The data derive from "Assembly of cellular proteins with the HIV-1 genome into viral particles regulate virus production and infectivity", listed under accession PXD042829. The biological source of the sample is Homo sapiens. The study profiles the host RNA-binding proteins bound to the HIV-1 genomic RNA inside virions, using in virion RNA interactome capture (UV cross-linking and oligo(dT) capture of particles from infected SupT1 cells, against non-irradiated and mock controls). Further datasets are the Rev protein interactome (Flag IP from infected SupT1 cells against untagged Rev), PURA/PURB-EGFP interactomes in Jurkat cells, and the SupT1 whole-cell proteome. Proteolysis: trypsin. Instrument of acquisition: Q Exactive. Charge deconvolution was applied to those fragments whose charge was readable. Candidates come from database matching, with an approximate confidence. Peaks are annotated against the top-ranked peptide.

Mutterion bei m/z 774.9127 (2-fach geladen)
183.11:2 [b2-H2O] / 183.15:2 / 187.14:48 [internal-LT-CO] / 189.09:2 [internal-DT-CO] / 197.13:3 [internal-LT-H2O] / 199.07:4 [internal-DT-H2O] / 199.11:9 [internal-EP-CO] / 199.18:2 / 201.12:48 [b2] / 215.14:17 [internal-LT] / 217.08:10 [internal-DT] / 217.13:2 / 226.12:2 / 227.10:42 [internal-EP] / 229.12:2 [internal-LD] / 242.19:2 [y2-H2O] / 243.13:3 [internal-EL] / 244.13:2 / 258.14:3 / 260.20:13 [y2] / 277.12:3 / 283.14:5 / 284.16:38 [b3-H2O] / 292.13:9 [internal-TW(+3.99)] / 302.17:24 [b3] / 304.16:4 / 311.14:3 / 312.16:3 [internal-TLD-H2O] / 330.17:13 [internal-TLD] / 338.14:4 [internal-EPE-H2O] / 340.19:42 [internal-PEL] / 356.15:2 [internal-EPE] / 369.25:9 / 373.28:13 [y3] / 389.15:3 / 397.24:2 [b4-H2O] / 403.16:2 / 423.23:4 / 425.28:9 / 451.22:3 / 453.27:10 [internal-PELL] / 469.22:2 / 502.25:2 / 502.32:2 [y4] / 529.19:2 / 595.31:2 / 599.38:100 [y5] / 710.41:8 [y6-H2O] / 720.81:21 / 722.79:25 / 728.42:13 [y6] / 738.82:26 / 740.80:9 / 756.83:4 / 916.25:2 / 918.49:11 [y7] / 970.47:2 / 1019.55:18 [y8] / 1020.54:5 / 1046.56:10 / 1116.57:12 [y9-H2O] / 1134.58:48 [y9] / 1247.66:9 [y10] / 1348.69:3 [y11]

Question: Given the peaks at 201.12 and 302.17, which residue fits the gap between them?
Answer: The two peaks differ by 101.05; this matches threonine (T), residue mass 101.05.

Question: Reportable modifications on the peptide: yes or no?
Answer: Yes, it is modified: oxidation to kynurenine on W7.

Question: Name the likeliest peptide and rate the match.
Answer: SLTLDTW(+3.99)EPELLK
Estimated confidence: 90%
Runners-up: none in contention